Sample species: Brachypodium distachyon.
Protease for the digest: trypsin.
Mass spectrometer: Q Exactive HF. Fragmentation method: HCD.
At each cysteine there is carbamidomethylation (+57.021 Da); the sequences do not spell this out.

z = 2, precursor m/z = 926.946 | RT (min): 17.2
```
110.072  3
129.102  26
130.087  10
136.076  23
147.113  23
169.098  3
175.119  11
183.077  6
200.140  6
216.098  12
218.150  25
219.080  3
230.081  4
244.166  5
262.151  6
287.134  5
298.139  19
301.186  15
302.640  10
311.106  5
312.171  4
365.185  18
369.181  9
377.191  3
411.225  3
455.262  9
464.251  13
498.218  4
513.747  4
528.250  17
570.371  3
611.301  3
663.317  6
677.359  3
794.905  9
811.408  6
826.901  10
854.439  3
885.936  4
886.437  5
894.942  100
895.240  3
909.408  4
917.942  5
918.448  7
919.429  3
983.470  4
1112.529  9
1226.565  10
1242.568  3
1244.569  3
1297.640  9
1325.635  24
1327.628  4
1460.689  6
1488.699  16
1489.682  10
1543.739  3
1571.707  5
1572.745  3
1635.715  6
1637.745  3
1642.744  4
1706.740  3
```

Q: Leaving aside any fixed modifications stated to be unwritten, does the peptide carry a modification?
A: Yes, report acetylation on the N-terminus and oxidation on M14.

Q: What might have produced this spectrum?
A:
1. (ac)-SAPAELSREENVYM(ox)AK (confident, 99%)

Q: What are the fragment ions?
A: y1-H2O 129.102, y1-NH3 130.087, imm Y 136.076, y1 147.113, AP internal 169.098, b2-H2O 183.077, y2-H2O 200.140, y2 218.150, M(ox)A internal 219.080, b3 298.139, y3-CH4SO 301.186, YM(ox) internal 311.106, y3 365.185, b4 369.181, PAEL internal 411.225, y4-CH4SO 464.251, b5 498.218, y4 528.250, b6 611.301, b12++ 663.317, y6-CH4SO 677.359, y14-CH4SO++ 794.905, y14++ 826.901, b8 854.439, precursor-CH4SO++ 894.942, precursor-H2O++ 917.942, precursor-H2O++ M+1 918.448, b9 983.470, b10 1112.529, b11 1226.565, y10 1242.568, a12 1297.640, b12 1325.635, b13 1488.699, b14 1635.715

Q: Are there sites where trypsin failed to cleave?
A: missed=1; after R8.